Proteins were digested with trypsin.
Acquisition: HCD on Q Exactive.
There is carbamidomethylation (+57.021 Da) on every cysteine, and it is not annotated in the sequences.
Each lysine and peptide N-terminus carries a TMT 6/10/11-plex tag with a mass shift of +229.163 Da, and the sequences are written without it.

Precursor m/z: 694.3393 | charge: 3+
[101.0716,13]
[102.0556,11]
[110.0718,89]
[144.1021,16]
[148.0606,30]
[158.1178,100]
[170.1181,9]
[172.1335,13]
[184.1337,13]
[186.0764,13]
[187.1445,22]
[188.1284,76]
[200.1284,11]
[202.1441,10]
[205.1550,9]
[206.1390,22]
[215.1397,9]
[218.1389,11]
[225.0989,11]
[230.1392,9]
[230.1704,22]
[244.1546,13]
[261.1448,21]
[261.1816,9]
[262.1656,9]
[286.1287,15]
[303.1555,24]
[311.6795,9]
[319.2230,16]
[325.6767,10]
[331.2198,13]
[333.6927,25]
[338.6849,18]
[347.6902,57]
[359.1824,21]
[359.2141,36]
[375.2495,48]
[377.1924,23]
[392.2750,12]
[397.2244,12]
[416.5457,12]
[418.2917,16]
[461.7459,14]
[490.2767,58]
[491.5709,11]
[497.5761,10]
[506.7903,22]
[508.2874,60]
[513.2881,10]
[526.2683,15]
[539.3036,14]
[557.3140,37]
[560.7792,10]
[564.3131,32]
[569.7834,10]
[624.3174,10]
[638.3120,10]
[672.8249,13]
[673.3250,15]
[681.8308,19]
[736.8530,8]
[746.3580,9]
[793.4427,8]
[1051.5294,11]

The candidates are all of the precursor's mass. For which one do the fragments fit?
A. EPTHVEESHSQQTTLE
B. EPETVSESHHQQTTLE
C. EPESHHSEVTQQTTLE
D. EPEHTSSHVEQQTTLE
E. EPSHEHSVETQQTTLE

A
Matching b and y ions: 13 for A, 4 for B, 4 for C, 4 for D and 4 for E.

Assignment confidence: 0.99
Peak annotations:
* 110.07 = H immonium
* 347.69 = b4(2+)
* 557.31 = b3
* 359.21 = b1
* 148.06 = y1
* 230.17 = tag ion
* 261.14 = y2
* 681.83 = b10(2+)
* 338.68 = b4-H2O(2+)
* 526.27 = b7(2+)
* 673.33 = b10-H2O(2+) 13C
* 539.30 = b3-H2O
* 461.75 = b6(2+)
* 331.22 = a1
* 101.07 = Q immonium
* 672.82 = b10-H2O(2+)
* 397.22 = b5(2+)
* 1051.53 = b7
* 102.06 = E immonium
* 560.78 = b8-H2O(2+)
* 638.31 = b9(2+)
* 569.78 = b8(2+)
* 793.44 = b5
* 736.85 = b11-H2O(2+)